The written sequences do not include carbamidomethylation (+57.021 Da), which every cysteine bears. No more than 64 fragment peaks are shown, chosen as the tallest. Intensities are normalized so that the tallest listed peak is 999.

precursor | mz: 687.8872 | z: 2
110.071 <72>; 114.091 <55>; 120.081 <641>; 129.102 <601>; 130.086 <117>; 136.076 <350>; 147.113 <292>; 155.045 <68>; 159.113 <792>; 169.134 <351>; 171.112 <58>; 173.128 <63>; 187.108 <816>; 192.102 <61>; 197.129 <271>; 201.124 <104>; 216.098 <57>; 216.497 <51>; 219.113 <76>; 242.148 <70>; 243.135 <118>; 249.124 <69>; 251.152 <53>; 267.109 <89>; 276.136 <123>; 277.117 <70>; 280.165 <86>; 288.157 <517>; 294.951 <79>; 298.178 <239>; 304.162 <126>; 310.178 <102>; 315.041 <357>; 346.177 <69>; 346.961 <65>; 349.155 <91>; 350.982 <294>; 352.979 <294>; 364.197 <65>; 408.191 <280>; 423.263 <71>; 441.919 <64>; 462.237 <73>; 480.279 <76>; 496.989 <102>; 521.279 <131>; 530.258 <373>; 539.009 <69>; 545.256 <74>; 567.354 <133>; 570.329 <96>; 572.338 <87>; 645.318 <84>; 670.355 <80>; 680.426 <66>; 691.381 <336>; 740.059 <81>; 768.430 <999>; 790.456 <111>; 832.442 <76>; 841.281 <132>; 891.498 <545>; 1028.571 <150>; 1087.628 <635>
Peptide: SVTPVTVAVITCK
ID confidence: 99%
Formula: C60H107N15O19S
Calculated monoisotopic mass: 1373.7588 Da
Bond coverage: 8 of 12
Organism: Homo sapiens
Annotation:
129.102: y1-H2O
130.086: y1-NH3
147.113: y1
159.113: a2
187.108: b2
280.165: internal VTP-H2O
288.157: b3
298.178: internal VTP
408.191: y3
521.279: y4
567.354: internal PVTVAV
691.381: y6
790.456: y7
891.498: y8
1087.628: y10

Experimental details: Sample source (organism): Homo sapiens. Fragmented using HCD.